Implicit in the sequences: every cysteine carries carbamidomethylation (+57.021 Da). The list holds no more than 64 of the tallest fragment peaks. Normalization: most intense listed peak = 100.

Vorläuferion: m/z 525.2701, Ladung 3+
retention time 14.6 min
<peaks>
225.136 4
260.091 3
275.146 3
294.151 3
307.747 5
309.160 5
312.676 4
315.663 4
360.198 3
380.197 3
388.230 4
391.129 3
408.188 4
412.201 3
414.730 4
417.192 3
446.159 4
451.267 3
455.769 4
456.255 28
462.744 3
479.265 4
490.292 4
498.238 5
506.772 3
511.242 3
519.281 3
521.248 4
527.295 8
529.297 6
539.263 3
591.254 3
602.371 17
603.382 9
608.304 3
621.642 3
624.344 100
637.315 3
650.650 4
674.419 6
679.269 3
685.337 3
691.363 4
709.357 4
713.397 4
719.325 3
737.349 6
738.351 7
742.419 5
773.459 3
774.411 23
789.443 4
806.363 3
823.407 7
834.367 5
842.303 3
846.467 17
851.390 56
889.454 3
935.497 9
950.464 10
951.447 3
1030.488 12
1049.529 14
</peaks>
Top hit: EIHVEENVPAPSPR
Chance of being right: 99%
PTMs: none
Calculated mass: 1572.7896 Da
Precursor mass error: -0.7 ppm
Share of listed intensity explained: 51%
Neutral mass: 1572.788 Da
Order not shown by the fragments: E1-H3, P11-R14
Interpreted peaks: 312.676 = y6^2 | 380.197 = b3 | 417.192 = b7-18^2 | 451.267 = a4 | 456.255 = y4 | 479.265 = b4 | 527.295 = y5 | 539.263 = y10-18^2 | 608.304 = b5 | 624.344 = y6 | 709.357 = a6 | 719.325 = b6-18 | 737.349 = b6 | 834.367 = b7-17 | 851.390 = b7 | 950.464 = b8 | 1030.488 = b9-17

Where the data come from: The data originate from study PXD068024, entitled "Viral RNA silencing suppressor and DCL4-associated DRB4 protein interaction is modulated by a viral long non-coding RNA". The origin of the sample is Nicotiana benthamiana. Recorded for this sample: material: leaf; treatment: TurboID-EYFP-p14 (bait); extract: streptavidin enrichment of biotinylated proteins; dose: 200 µM biotin; time: 40 h post-infiltration plus 6 h biotin; method: timsTOF Pro 2, DDA. The proteins were cleaved with trypsin.